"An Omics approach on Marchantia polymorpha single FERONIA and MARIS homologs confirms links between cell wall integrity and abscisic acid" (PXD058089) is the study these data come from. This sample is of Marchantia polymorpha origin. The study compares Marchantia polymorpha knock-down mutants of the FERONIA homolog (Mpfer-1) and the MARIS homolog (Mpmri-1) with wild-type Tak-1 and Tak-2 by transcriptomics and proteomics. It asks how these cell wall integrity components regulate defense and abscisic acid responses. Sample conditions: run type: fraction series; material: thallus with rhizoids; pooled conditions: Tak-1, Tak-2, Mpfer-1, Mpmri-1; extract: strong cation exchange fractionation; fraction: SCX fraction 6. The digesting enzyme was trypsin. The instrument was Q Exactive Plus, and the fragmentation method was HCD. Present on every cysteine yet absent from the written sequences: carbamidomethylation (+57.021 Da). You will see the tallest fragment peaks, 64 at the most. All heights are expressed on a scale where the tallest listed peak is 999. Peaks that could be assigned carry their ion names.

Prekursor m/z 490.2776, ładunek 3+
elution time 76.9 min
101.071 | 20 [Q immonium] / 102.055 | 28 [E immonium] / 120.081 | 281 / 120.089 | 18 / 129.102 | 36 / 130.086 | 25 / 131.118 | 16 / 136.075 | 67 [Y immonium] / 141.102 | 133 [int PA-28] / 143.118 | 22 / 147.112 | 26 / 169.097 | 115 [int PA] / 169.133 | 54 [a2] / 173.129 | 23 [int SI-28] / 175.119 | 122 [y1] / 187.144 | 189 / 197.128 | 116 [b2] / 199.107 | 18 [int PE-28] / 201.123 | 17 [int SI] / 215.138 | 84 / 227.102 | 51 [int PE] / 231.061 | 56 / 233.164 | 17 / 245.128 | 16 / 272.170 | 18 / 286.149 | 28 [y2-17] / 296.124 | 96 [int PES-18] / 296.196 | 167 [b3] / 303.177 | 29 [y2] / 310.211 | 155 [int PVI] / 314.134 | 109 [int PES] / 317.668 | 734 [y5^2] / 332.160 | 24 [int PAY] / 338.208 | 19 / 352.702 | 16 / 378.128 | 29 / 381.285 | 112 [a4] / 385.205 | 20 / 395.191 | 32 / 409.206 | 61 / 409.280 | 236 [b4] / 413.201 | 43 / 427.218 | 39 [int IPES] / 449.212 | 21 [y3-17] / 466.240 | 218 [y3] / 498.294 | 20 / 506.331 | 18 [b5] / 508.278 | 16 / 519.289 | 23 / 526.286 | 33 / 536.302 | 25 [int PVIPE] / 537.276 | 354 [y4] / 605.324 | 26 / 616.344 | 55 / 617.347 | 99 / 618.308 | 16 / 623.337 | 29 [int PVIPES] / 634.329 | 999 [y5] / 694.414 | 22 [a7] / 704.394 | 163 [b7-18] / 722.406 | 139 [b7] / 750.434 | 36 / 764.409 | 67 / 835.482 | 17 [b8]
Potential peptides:
1. VPVIPESIPAYQR | 99%
Elemental formula: C68H109N17O19 | Calculated mass: 1467.8086 Da | Explained intensity: 76% | Bonds covered: 10 of 12 | Protein match: Probable glucan 1,3-alpha-glucosidase (AXG93_2139s1020, A0A176WKH6) | Protein positions: 788-800 | Precursor neutral mass: 1467.811 Da | Order not fixed by the main ion series: V1-P2, E6-S7